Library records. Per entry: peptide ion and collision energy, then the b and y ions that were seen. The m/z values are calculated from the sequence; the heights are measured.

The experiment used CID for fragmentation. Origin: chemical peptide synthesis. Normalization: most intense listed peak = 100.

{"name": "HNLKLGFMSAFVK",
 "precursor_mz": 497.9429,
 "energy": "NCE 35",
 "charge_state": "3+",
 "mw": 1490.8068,
 "data": [[147.113, 2, "y1"], [197.128, 1, "y3(2+)"], [246.181, 4, "y2"], [247.148, 18, "b4(2+)"], [252.109, 1, "b2"], [276.163, 2, "y5(2+)"], [303.690, 33, "b5(2+)"], [332.200, 6, "b6(2+)"], [341.683, 18, "y6(2+)"], [365.193, 2, "b3"], [393.250, 11, "y3"], [405.735, 59, "b7(2+)"], [415.217, 19, "y7(2+)"], [443.728, 7, "y8(2+)"], [464.287, 14, "y4"], [471.255, 54, "b8(2+)"], [493.288, 4, "b4"], [514.771, 8, "b9(2+)"], [550.289, 10, "b10(2+)"], [551.319, 100, "y5"], [606.372, 25, "b5"], [620.860, 1, "y11(2+)"], [623.824, 14, "b11(2+)"], [663.394, 16, "b6"], [673.358, 25, "b12(2+)"], [682.359, 88, "y6"], [810.462, 18, "b7"], [829.428, 15, "y7"], [886.449, 71, "y8"], [941.503, 3, "b8"], [999.533, 4, "y9"]]}

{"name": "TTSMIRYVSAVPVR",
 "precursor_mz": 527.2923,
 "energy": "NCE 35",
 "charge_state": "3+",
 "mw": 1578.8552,
 "data": [[175.119, 4, "y1"], [203.103, 9, "b2"], [235.658, 2, "y4(2+)"], [314.692, 5, "y6(2+)"], [345.684, 1, "b6(2+)"], [364.227, 1, "y7(2+)"], [371.240, 42, "y3"], [421.175, 1, "b4"], [427.215, 4, "b7(2+)"], [445.758, 3, "y8(2+)"], [470.309, 15, "y4"], [476.750, 54, "b8(2+)"], [541.346, 13, "y5"], [555.784, 12, "b10(2+)"], [580.351, 9, "y10(2+)"], [605.318, 18, "b11(2+)"], [628.378, 61, "y6"], [645.871, 8, "y11(2+)"], [689.387, 94, "y12(2+)"], [690.360, 100, "b6"], [727.446, 2, "y7"], [739.911, 2, "y13(2+)"], [853.424, 4, "b7"], [890.509, 1, "y8"], [952.492, 5, "b8"], [1110.561, 3, "b10"]]}

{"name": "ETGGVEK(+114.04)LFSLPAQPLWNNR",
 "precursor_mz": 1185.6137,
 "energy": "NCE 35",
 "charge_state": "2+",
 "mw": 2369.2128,
 "data": [[403.205, 3, "y3"], [589.284, 4, "y4"], [702.368, 1, "y5"], [799.421, 46, "y6"], [815.389, 3, "b7"], [899.492, 1, "y14(2+)"], [927.480, 7, "y7"], [928.473, 9, "b8"], [964.013, 2, "y15(2+)"], [998.517, 3, "y8"], [1070.568, 2, "y18(2+)"], [1075.542, 9, "b9"], [1095.569, 100, "y9"], [1121.092, 3, "y19(2+)"], [1162.574, 4, "b10"], [1208.653, 12, "y10"], [1275.658, 27, "b11"], [1295.686, 20, "y11"], [1442.754, 16, "y12"], [1443.748, 13, "b13"], [1555.838, 8, "y13"], [1571.806, 13, "b14"], [1781.943, 1, "b16"], [1797.976, 1, "y14"], [1968.023, 2, "b17"]]}

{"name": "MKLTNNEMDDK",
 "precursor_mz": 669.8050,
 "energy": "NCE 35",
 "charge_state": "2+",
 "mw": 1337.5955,
 "data": [[260.143, 21, "b2"], [262.140, 24, "y2"], [373.227, 18, "b3"], [377.167, 4, "y3"], [474.274, 7, "b4"], [481.725, 1, "b8(2+)"], [483.695, 3, "y8(2+)"], [508.207, 12, "y4"], [540.237, 10, "y9(2+)"], [588.317, 4, "b5"], [596.752, 10, "b10(2+)"], [604.285, 34, "y10(2+)"], [637.250, 90, "y5"], [702.360, 3, "b6"], [751.293, 12, "y6"], [831.403, 7, "b7"], [865.336, 22, "y7"], [962.443, 4, "b8"], [966.383, 67, "y8"], [1077.470, 58, "b9"], [1079.467, 100, "y9"], [1192.497, 19, "b10"], [1207.562, 3, "y10"]]}

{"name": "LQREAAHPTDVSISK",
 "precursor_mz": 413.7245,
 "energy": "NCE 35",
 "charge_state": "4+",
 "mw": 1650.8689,
 "data": [[147.113, 3, "y1"], [174.118, 2, "y3(2+)"], [199.629, 3, "b3(2+)"], [217.634, 9, "y4(2+)"], [234.145, 14, "y2"], [242.150, 3, "b2"], [264.150, 2, "b4(2+)"], [267.168, 2, "y5(2+)"], [335.188, 11, "b6(2+)"], [347.229, 24, "y3"], [373.856, 19, "b10(3+)"], [375.206, 1, "y7(2+)"], [398.251, 5, "b3"], [403.717, 42, "b7(2+)"], [406.879, 2, "b11(3+)"], [423.732, 47, "y8(2+)"], [434.261, 39, "y4"], [435.890, 6, "b12(3+)"], [470.916, 34, "y13(3+)"], [502.767, 6, "b9(2+)"], [513.602, 91, "y14(3+)"], [527.294, 4, "b4"], [533.329, 4, "y5"], [560.281, 100, "b10(2+)"], [563.299, 3, "y11(2+)"], [609.815, 32, "b11(2+)"], [627.820, 2, "y12(2+)"], [648.356, 8, "y6"], [653.331, 17, "b12(2+)"], [669.368, 3, "b6"], [709.873, 2, "b13(2+)"], [749.404, 2, "y7"], [806.427, 2, "b7"], [846.457, 2, "y8"]]}

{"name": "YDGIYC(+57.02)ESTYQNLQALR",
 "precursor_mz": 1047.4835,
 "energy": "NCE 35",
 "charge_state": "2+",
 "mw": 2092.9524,
 "data": [[336.119, 4, "b3"], [359.240, 26, "y3"], [449.203, 9, "b4"], [487.299, 38, "y4"], [600.383, 25, "y5"], [612.266, 12, "b5"], [714.426, 66, "y6"], [741.854, 2, "y12(2+)"], [772.297, 8, "b6"], [823.386, 31, "y13(2+)"], [842.484, 86, "y7"], [879.928, 1, "y14(2+)"], [901.340, 25, "b7"], [908.438, 13, "y15(2+)"], [965.952, 5, "y16(2+)"], [988.372, 14, "b8"], [1005.548, 75, "y8"], [1089.419, 10, "b9"], [1106.595, 51, "y9"], [1193.627, 100, "y10"], [1252.483, 22, "b10"], [1322.670, 56, "y11"], [1380.541, 23, "b11"], [1482.701, 87, "y12"], [1494.584, 13, "b12"], [1607.668, 33, "b13"], [1645.764, 57, "y13"], [1735.727, 20, "b14"], [1806.764, 13, "b15"], [1919.848, 18, "b16"]]}

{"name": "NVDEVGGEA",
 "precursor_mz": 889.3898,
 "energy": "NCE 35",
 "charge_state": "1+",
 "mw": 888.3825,
 "data": [[329.146, 1, "b3"], [432.209, 7, "y5"], [458.188, 8, "b4"], [557.257, 20, "b5"], [561.251, 3, "y6"], [614.278, 8, "b6"], [671.299, 10, "b7"], [676.278, 10, "y7"], [775.347, 1, "y8"], [800.342, 100, "b8"]]}

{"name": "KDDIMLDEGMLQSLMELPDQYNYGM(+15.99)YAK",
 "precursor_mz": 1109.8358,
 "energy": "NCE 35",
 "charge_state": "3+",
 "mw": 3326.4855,
 "data": [[374.670, 1, "y6(2+)"], [381.213, 2, "y3"], [472.240, 2, "b4"], [528.249, 1, "y4"], [574.752, 2, "b10(2+)"], [585.270, 5, "y5"], [603.281, 3, "b5"], [683.293, 25, "y11(2+)"], [716.365, 6, "b6"], [738.839, 2, "b13(2+)"], [739.835, 6, "y12(2+)"], [748.333, 5, "y6"], [795.381, 4, "b14(2+)"], [804.356, 4, "y13(2+)"], [831.392, 5, "b7"], [860.901, 7, "b15(2+)"], [862.376, 12, "y7"], [869.876, 6, "y14(2+)"], [925.423, 18, "b16(2+)"], [926.418, 10, "y15(2+)"], [960.434, 7, "b8"], [969.934, 3, "y16(2+)"], [981.965, 24, "b17(2+)"], [1017.456, 2, "b9"], [1025.440, 10, "y8"], [1030.491, 2, "b18(2+)"], [1033.964, 2, "y17(2+)"], [1088.005, 3, "b19(2+)"], [1090.506, 4, "y18(2+)"], [1148.496, 5, "b10"], [1152.034, 2, "b20(2+)"], [1153.498, 4, "y9"], [1233.566, 5, "b21(2+)"], [1249.058, 4, "y21(2+)"], [1261.580, 6, "b11"], [1268.525, 5, "y10"], [1290.587, 5, "b22(2+)"], [1306.571, 3, "y22(2+)"], [1363.113, 3, "y23(2+)"], [1365.578, 100, "y11"], [1372.119, 2, "b23(2+)"], [1389.639, 5, "b12"], [1400.629, 2, "b24(2+)"], [1428.634, 2, "y24(2+)"], [1474.147, 1, "b25(2+)"], [1476.671, 2, "b13"], [1478.662, 12, "y12"], [1555.679, 2, "b26(2+)"], [1589.755, 5, "b14"], [1591.197, 5, "b27(2+)"], [1607.705, 6, "y13"], [1720.795, 2, "b15"], [1738.745, 3, "y14"], [1849.838, 2, "b16"], [1851.829, 3, "y15"], [1962.922, 6, "b17"]]}

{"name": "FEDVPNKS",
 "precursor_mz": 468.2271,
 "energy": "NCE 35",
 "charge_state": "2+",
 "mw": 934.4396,
 "data": [[234.145, 2, "y2"], [277.118, 57, "b2"], [348.188, 3, "y3"], [392.145, 51, "b3"], [394.693, 2, "y7(2+)"], [415.706, 8, "b7(2+)"], [445.241, 100, "y4"], [491.214, 40, "b4"], [544.309, 17, "y5"], [588.266, 2, "b5"], [659.336, 91, "y6"], [702.309, 4, "b6"], [788.378, 5, "y7"], [830.404, 3, "b7"]]}

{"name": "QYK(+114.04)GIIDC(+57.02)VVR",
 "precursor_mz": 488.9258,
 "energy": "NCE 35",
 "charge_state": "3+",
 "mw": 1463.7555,
 "data": [[175.119, 9, "y1"], [267.147, 8, "y4(2+)"], [274.187, 22, "y2"], [292.129, 2, "b2"], [324.660, 41, "y5(2+)"], [352.690, 4, "b5(2+)"], [373.256, 28, "y3"], [381.202, 55, "y6(2+)"], [409.232, 16, "b6(2+)"], [437.744, 2, "y7(2+)"], [466.255, 3, "y8(2+)"], [466.745, 7, "b7(2+)"], [533.286, 42, "y4"], [534.267, 11, "b3"], [546.761, 2, "b8(2+)"], [587.324, 26, "y9(2+)"], [591.289, 1, "b4"], [596.295, 6, "b9(2+)"], [645.829, 4, "b10(2+)"], [648.313, 100, "y5"], [668.856, 5, "y10(2+)"], [704.373, 8, "b5"], [761.397, 22, "y6"], [817.457, 4, "b6"]]}

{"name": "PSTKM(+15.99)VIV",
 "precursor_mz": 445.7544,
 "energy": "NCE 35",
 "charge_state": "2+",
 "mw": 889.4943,
 "data": [[185.092, 5, "b2"], [231.170, 6, "y2"], [330.239, 8, "y3"], [387.215, 100, "b7(2+)"], [414.235, 32, "b4"], [561.270, 3, "b5"], [660.339, 17, "b6"], [706.417, 8, "y6"], [773.423, 14, "b7"], [793.449, 5, "y7"]]}

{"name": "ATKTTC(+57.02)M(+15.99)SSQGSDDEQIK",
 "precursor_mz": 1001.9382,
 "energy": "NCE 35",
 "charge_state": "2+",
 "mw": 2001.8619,
 "data": [[301.187, 4, "b3"], [388.255, 4, "y3"], [503.282, 4, "b5"], [517.298, 32, "y4"], [597.268, 4, "y11(2+)"], [632.325, 46, "y5"], [747.352, 11, "y6"], [810.348, 11, "b7"], [834.384, 14, "y7"], [851.848, 4, "y15(2+)"], [872.343, 18, "b16(2+)"], [891.405, 46, "y8"], [897.380, 4, "b8"], [915.896, 29, "y16(2+)"], [966.420, 29, "y17(2+)"], [984.412, 100, "b9"], [1106.496, 32, "y10"], [1112.471, 18, "b10"], [1169.493, 7, "b11"], [1193.528, 25, "y11"], [1256.525, 4, "b12"], [1340.563, 25, "y12"], [1371.552, 32, "b13"], [1486.578, 29, "b14"], [1500.594, 11, "y13"], [1601.642, 11, "y14"], [1615.621, 7, "b15"], [1702.689, 21, "y15"], [1743.680, 14, "b16"], [1856.764, 14, "b17"]]}